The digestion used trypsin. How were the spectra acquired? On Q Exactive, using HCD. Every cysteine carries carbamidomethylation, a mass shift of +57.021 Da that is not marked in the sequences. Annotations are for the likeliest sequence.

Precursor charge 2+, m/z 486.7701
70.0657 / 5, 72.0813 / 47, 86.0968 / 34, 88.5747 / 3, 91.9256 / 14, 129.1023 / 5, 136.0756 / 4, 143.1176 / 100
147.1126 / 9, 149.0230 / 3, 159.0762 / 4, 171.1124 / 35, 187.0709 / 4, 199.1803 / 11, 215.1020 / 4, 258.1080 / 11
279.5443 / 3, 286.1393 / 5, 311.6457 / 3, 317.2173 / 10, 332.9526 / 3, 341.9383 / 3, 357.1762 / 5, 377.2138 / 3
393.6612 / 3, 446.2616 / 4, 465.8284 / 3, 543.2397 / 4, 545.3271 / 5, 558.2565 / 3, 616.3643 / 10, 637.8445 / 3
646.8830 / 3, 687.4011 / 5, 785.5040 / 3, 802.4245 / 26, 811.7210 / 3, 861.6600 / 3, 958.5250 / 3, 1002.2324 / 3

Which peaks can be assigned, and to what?
147.11 y1, 317.22 y3, 446.26 y4, 545.33 y5, 616.36 y6, 687.40 y7, 802.42 y8, 171.11 b2, 286.14 b3, 357.18 b4, 129.10 y1-H2O, 143.12 a2, 159.08 DA-CO internal, 187.07 DA internal, 215.10 VD internal, 258.11 DAA internal, 72.08 imm(V), 86.10 imm(L/I)

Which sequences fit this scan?
AVDAAVEGIK
Posterior probability: 99%